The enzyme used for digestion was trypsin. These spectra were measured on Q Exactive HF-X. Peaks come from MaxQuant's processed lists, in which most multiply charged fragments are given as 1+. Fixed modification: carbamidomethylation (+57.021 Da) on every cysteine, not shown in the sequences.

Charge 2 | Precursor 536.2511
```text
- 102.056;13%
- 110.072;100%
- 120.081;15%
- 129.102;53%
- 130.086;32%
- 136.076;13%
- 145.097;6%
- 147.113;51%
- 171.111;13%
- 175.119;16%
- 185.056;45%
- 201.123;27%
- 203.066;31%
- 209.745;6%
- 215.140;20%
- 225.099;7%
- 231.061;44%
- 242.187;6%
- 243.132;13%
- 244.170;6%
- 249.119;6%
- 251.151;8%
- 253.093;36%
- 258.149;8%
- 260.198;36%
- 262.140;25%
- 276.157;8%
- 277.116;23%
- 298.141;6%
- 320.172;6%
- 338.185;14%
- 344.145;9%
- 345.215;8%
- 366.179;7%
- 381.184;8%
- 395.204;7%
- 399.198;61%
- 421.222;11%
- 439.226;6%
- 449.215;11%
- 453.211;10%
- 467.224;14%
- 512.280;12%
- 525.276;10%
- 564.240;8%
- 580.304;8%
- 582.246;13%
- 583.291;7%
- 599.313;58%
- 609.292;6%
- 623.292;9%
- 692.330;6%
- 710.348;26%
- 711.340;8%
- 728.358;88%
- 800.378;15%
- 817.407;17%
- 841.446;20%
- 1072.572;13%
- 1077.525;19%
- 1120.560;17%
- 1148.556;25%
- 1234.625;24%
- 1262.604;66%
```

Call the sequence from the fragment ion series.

For the precursor at m/z 536.2511 in charge state 2+, the neutral mass is 1070.488 Da.

y series, C-terminal residue first, counted from water plus a proton (19.018):
y1 147.113: +128.095 = K
y2 262.140: +115.027 = D
y3 399.198: +137.058 = H
y4 512.280: +113.082 = L/I
y5 599.313: +87.033 = S
y6 728.358: +129.045 = E
y7 841.446: +113.088 = L/I
From the last y ion to the intact peptide (MH+): 230.05 = a mass that would fit D + D

Starting from a proton (1.007), the b series reads from the N-terminus:
b2 231.061: +230.054 = a mass that would fit D + D
b3 344.145: +113.084 = L/I

That gives [gap 230.054]LESLHDK; these steps do not settle the rest. Any L could be I.

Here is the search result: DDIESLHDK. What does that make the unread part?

The gap of 230.054 is DD, calculated 230.054.
Whole peptide: calculated 1070.488 Da, measured 1070.488.

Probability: 0.99
Fragment assignments: 102.06 [immonium E], 110.07 [immonium H], 129.10 [y1-H2O+], 130.09 [y1-NH3+], 147.11 [y1+], 201.12 [internal SL], 203.07 [a2+], 215.14 [internal IE-CO], 225.10 [internal HD-CO], 231.06 [b2+], 243.13 [internal IE], 251.15 [internal LH], 253.09 [internal HD], 262.14 [y2+], 320.17 [internal SLH-H2O], 338.19 [internal SLH], 344.15 [b3+], 366.18 [internal LHD], 381.18 [y3-H2O+], 399.20 [y3+], 421.22 [y7++], 453.21 [internal SLHD], 467.22 [internal ESLH], 512.28 [y4+], 599.31 [y5+], 710.35 [y6-H2O+], 728.36 [y6+], 841.45 [y7+]